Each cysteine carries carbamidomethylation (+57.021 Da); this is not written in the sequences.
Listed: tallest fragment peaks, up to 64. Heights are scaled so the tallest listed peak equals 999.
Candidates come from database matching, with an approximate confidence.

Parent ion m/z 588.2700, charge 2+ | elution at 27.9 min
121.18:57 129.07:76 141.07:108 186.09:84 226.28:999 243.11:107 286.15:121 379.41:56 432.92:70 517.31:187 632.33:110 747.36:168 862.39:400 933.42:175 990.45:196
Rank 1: GGAGADDDGAITR (prob. 0.99)
Calculated monoisotopic mass: 1174.5214 Da
Precursor error: +3.4 ppm
Intensity explained: 52%
Bonds covered: 6 of 12
Taxon: Chlamydomonas reinhardtii
Order not fixed by the main ion series: G1-A3, G9-R13
Peak identities:
y(5)	517.31
y(6)	632.33
y(7)	747.36
y(8)	862.39
y(9)	933.42
y(10)	990.45
b(3)	186.09
b(4)	243.11
internal GA	129.07

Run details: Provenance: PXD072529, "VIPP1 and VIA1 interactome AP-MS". Species in the dataset: Synechocystis sp. PCC 6803 and Chlamydomonas reinhardtii. Recorded for this sample: extract: co-immunoprecipitation eluate, in-gel trypsin digest. Protein digestion was performed with trypsin. Fragmentation by HCD.